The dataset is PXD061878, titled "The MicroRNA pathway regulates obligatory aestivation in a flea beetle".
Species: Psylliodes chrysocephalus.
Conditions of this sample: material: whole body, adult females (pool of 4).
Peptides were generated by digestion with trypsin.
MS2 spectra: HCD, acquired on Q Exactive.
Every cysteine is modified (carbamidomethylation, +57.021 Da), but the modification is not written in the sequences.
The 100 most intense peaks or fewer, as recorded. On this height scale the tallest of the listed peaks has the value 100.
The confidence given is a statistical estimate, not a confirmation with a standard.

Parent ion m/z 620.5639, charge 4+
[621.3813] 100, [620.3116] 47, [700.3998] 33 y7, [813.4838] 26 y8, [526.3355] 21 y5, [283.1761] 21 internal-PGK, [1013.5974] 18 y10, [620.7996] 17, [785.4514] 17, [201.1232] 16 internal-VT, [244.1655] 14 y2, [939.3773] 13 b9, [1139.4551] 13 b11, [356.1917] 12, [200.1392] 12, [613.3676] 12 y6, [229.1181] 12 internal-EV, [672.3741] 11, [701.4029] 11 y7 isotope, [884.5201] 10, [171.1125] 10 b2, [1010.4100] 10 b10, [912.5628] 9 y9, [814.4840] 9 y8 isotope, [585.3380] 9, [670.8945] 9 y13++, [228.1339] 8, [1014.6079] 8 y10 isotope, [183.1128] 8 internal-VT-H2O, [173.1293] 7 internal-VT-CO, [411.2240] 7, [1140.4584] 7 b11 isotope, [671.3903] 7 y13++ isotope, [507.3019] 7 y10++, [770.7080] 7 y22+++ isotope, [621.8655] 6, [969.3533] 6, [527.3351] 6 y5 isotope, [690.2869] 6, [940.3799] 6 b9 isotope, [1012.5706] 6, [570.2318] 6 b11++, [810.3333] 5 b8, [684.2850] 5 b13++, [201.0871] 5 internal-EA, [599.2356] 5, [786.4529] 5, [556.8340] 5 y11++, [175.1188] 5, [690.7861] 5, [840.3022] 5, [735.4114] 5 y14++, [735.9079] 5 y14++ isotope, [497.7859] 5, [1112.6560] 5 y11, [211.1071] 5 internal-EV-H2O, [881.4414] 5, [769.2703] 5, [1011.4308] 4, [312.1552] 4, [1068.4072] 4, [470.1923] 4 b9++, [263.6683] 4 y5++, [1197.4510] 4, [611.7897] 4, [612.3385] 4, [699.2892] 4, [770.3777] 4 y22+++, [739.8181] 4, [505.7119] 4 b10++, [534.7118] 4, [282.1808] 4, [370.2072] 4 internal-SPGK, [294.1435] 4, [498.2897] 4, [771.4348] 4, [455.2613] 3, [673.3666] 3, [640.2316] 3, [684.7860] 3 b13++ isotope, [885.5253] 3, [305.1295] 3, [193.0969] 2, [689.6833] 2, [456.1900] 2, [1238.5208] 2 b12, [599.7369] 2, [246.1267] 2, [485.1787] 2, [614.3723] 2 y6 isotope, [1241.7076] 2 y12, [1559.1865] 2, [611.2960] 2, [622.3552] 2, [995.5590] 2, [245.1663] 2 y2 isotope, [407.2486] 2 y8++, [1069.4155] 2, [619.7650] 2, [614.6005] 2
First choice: AVNEHGSDEAEVEVTVLSSPGKPK
Certainty: confident, 99%
Modifications: none | Elemental formula: C105H171N29O40 | Theoretical neutral mass: 2478.2238 Da | Precursor mass error: +1.1 ppm | Explained intensity: 49% | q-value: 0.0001 | Protein match: non-specific serine/threonine protein kinase (PSYICH_LOCUS4557, A0A9P0CR31) | Organism: Psylliodes chrysocephalus